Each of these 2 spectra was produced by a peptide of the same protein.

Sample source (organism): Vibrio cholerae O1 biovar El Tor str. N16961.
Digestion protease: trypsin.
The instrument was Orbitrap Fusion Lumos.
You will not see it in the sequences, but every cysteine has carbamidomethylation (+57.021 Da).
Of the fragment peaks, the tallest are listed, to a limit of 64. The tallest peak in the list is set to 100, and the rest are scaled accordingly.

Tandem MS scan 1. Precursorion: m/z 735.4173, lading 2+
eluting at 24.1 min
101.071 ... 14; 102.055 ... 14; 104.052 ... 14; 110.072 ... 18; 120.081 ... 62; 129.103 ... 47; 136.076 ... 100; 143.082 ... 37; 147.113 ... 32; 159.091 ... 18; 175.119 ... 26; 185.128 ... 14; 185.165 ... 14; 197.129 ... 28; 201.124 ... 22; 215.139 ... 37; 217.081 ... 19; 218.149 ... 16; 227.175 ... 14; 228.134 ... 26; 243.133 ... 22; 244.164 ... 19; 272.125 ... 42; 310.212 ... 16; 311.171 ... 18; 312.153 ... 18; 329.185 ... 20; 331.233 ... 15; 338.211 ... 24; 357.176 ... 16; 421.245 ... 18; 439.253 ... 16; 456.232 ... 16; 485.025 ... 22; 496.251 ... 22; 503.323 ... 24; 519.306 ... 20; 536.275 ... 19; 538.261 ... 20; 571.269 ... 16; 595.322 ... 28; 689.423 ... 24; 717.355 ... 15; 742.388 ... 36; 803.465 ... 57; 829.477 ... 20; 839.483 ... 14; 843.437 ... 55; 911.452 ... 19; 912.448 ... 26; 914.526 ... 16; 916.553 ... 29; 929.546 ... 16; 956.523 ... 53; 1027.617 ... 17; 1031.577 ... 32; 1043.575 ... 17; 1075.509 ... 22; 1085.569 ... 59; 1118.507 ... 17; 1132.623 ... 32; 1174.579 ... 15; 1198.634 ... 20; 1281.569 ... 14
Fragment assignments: 147.113: y1 +K, 503.323: y5, 689.423: y7 +SV, 803.465: y8 +N, 916.553: y9 +I, 1031.577: y10 +D, 1132.623: y11 +T, 338.211: b3 +(pyro)-QII, 439.253: b4 +T, 129.103: y1-H2O, 421.245: b4-H2O, 536.275: b5-H2O, 197.129: a2, 310.212: a3, 329.185: internal SVAA, 101.071: imm(Q)
Possible sequences: {"(pyro)-QIITDINSVAATIK": "very strong"}
Apparently also in the isolation window: RHFEVNAGYVVVAALNELAK, 3+, precursor 734.07. Ions: 218.149: y2, 331.233: y3, 829.477: y8, 911.452: b8, 1027.617: y10

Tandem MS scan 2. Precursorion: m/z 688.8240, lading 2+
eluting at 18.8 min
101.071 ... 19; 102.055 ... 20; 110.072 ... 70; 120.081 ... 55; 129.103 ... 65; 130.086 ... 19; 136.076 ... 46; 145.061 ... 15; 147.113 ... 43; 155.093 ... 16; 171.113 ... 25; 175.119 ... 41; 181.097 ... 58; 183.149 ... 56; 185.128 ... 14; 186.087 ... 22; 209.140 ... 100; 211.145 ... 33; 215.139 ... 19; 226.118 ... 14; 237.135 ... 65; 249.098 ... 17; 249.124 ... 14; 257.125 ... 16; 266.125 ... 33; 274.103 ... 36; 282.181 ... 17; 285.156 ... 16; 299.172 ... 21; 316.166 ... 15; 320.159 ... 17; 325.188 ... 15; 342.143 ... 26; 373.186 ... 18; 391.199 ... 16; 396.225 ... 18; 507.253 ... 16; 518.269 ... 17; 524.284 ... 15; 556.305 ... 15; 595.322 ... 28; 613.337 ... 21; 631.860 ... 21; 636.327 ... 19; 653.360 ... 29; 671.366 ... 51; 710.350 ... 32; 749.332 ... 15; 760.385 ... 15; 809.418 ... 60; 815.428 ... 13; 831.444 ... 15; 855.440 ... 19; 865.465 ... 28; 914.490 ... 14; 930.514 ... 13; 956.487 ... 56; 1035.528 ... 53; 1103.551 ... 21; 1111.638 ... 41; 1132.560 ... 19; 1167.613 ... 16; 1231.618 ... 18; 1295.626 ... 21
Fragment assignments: 175.119: y1 +R, 595.322: y4 +EYK, 710.350: y5 +D, 809.418: y6 +V, 956.487: y7 +F, 1103.551: y8 +F, 145.061: b2 +SG, 274.103: b3 +E, 102.055: imm(E), 120.081: imm(F), 136.076: imm(Y)
Possible sequences: {"SGEFFVDEYKR": "strong"}

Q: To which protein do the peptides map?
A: Methyl-accepting chemotaxis protein (VC_0098, Q9KVP3).

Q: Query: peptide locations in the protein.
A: SGEFFVDEYKR (252-262), QIITDINSVAATIK (346-359).

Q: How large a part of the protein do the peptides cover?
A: Coverage by residue: 25 of 659 (4%).